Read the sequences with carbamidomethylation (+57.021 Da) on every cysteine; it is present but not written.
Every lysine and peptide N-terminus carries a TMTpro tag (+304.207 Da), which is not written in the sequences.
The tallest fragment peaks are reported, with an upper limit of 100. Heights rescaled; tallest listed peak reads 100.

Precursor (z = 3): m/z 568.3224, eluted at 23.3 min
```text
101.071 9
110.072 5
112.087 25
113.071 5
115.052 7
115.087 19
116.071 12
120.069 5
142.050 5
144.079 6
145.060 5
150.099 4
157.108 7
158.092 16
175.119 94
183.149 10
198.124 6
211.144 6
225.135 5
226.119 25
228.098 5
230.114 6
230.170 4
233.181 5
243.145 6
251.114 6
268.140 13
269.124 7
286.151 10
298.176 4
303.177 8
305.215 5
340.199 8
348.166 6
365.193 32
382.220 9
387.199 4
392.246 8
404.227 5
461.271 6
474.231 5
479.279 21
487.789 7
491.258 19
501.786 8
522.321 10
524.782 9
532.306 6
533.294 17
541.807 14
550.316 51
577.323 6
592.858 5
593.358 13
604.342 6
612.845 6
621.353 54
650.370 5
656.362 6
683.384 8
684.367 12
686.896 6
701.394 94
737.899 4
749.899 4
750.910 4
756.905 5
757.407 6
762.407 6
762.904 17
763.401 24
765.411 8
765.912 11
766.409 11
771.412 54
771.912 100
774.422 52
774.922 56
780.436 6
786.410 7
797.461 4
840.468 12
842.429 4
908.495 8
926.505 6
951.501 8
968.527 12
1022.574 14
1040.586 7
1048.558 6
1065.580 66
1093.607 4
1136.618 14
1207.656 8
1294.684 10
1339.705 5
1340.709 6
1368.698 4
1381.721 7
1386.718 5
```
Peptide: SSAAPQRPISTQR
Estimated probability: 0.99
PTMs: only the fixed ones | Elemental formula: C65[13C]7H124N22[15N]2O23 | Matched intensity: 53% | Protein: Microtubule-associated protein RP/EB family member 1 (MAPRE1, Q15691) | Protein positions: 156-168 | Order not fixed by the main ion series: P5-R7
Matched peaks: immonium Q = 101.071; immonium R-NH3 = 112.087; y1-H2O = 157.108; y1-NH3 = 158.092; y1 = 175.119; int. PI-CO = 183.149; int. PQ-CO = 198.124; int. PI = 211.144; int. PQ = 226.119; int. TQ = 230.114; y2-NH3 = 286.151; int. PIS = 298.176; y2 = 303.177; cleaved tag = 305.215; int. PQR = 382.220; y3-NH3 = 387.199; b1 = 392.246; y3 = 404.227; b2-H2O = 461.271; y4-NH3 = 474.231; b2 = 479.279; y4 = 491.258; b7^2 = 501.786; a3 = 522.321; b3-H2O = 532.306; y9-NH3^2 = 533.294; y9^2 = 541.807; b3 = 550.316; y10^2 = 577.323; a4 = 593.358; y5 = 604.342; y11^2 = 612.845; b4 = 621.353; b10^2 = 650.370; y12^2 = 656.362; y6-H2O = 683.384; y6-NH3 = 684.367; y6 = 701.394; y7-NH3 = 840.468; y8-NH3 = 968.527; y9-NH3 = 1065.580; y10-NH3 = 1136.618; y11-NH3 = 1207.656; y12-NH3 = 1294.684

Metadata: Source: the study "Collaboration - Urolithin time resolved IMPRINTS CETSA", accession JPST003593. Sample species: Homo sapiens. Experimental condition: strain: HEK293; material: cells; fraction: 8. The protease here was trypsin. MS2 spectra: HCD, acquired on Q Exactive.